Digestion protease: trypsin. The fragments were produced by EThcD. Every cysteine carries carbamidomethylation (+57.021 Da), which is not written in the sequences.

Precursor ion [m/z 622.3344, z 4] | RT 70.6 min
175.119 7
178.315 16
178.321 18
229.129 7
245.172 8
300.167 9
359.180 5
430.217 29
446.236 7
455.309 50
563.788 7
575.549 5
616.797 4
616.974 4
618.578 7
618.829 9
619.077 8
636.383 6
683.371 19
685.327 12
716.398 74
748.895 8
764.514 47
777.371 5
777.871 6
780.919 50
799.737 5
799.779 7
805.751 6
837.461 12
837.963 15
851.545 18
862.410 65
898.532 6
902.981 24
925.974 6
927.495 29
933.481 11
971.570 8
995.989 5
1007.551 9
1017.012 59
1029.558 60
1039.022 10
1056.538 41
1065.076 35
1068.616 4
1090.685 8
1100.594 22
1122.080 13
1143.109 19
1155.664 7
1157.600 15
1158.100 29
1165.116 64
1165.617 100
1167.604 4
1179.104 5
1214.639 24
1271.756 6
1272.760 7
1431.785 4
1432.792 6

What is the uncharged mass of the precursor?
First m/z − 1.00728, then × 4: 2485.308 Da.

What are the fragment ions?
175.119 y1 | 446.236 y4 | 616.797 y10(2+) | 685.327 y11(2+) | 777.371 y13(2+) | 1165.617 y21(2+) | 359.180 z3 | 430.217 z4 | 683.371 z6 | 927.495 z8 | 1056.538 z9 | 862.410 z15(2+) | 1017.012 z18(2+) | 1122.080 z20(2+) | 1157.600 z21(2+) | 245.172 c2 | 455.309 c4 | 764.514 c7 | 851.545 c8 | 1271.756 c12 | 636.383 c12(2+) | 1431.785 c13 | 716.398 c13(2+) | 780.919 c14(2+) | 837.461 c15(2+) | 902.981 c16(2+) | 1029.558 c18(2+) | 1065.076 c19(2+) | 1100.594 c20(2+) | 1165.116 c21(2+) | 777.871 y13(2+) M+1 | 837.963 c15(2+) M+1 | 1158.100 z21(2+) M+1 | 1272.760 c12 M+1 | 1432.792 c13 M+1

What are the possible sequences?
RALPLPVSVPSHCELMRPAAER
Confidence: very high

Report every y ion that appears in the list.
y1, y4, y10, y11, y13 and y21.

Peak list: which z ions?
z3, z4, z6, z8, z9, z15, z18, z20 and z21.